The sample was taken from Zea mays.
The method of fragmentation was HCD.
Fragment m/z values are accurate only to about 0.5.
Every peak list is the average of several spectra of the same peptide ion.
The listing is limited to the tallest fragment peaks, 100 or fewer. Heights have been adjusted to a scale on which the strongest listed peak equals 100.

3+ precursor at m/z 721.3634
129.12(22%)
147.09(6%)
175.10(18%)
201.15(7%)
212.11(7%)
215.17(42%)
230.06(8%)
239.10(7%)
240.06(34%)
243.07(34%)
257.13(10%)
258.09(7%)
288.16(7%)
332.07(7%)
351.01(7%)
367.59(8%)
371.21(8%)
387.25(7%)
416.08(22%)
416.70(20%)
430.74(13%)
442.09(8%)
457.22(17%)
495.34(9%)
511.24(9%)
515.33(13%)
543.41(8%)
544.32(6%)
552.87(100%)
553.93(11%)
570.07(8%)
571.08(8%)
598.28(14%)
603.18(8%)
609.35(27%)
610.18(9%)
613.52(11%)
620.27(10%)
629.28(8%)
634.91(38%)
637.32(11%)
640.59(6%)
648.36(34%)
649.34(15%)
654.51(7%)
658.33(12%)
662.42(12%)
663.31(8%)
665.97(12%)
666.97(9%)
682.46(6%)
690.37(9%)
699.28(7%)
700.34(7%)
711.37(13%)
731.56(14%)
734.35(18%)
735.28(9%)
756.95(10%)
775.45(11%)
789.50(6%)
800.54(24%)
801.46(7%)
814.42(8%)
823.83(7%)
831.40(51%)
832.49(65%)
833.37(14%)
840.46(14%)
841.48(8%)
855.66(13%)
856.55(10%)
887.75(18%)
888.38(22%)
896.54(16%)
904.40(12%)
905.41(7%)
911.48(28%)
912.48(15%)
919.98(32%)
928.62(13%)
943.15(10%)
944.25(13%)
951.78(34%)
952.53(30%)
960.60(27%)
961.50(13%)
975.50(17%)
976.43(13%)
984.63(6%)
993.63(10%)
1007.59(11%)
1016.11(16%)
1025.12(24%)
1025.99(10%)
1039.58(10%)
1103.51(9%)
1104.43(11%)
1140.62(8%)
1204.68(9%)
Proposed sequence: IEQQSDEQTKAEIM[Oxidation]QVLR (confidence 99%)
Elemental formula: C89H152N26O34S
Monoisotopic mass: 2161.0685 Da
Taxon: Zea mays
Fragment ions: 175.10: y1, 288.16: y2, 387.25: y3, 515.33: y4, 662.42: y5, 775.45: y6, 904.40: y7, 975.50: y8, 1103.51: y9, 1204.68: y10, 603.18: y10++, 731.56: y12++, 832.49: y14++, 896.54: y15++, 960.60: y16++, 1025.12: y17++, 243.07: b2, 371.21: b3, 888.38: b15++, 215.17: a2, 905.41: y7 isotope, 976.43: y8 isotope